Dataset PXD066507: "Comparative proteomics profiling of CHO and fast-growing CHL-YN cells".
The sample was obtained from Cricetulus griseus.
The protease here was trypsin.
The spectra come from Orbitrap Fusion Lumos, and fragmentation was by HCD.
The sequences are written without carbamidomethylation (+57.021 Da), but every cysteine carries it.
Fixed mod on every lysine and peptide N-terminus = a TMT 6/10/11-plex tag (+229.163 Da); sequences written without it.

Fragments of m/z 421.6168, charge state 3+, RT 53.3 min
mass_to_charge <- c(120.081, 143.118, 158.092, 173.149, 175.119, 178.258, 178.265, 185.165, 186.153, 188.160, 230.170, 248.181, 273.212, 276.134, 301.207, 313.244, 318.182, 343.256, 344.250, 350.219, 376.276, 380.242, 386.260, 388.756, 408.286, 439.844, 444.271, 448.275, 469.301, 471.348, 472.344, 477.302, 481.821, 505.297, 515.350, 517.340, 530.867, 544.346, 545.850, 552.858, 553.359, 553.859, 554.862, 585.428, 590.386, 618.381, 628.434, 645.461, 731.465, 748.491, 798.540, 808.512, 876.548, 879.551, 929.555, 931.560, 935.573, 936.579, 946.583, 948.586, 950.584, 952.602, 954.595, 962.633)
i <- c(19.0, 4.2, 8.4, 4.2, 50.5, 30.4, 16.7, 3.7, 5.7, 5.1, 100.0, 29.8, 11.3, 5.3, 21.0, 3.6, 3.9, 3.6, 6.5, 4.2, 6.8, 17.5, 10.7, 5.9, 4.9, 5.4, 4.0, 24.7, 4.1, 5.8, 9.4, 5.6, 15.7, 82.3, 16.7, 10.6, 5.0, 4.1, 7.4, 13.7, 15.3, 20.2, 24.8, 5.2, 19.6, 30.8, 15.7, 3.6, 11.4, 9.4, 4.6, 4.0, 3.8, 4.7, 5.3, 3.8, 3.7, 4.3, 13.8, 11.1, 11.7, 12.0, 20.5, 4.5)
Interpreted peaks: 175.119 is y1; 645.461 is y3; 408.286 is y5²⁺; 962.633 is y6; 481.821 is y6²⁺; 301.207 is b1; 448.275 is b2; 505.297 is b3; 618.381 is b4; 731.465 is b5; 158.092 is y1-NH3; 515.350 is y2-NH3; 628.434 is y3-NH3; 798.540 is y5-NH3; 273.212 is a1; 477.302 is a3; 590.386 is a4; 318.182 is int. FGI; 120.081 is imm. F; 230.170 is cleaved tag
Suggested sequence: AFGILKR (0.99)
Mods: only the fixed ones
Molecular formula: C54[13C]8H105N13[15N]2O12
Error: +0.7 ppm
Share of listed intensity explained: 53%
Order not shown by the fragments: none